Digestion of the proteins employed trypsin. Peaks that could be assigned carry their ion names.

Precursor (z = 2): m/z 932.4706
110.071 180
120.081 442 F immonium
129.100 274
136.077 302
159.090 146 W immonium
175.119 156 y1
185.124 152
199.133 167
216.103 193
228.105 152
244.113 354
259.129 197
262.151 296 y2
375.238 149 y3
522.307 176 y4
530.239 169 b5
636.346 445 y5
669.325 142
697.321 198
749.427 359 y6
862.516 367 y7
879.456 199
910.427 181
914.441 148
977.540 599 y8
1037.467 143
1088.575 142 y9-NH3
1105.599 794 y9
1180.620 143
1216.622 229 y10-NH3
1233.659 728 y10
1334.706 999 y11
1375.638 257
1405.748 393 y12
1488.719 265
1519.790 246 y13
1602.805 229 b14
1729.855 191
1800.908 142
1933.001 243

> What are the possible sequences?
#1 GWTNATQQDLLNFISR [99%]

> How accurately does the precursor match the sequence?
The computed m/z is 932.4710; the error is therefore -0.5 ppm.

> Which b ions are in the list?
b5 and b14.

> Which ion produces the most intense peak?
The identity of the m/z 1334.706 peak is y11: the last 11 residues (TQQDLLNFISR), charge 1+.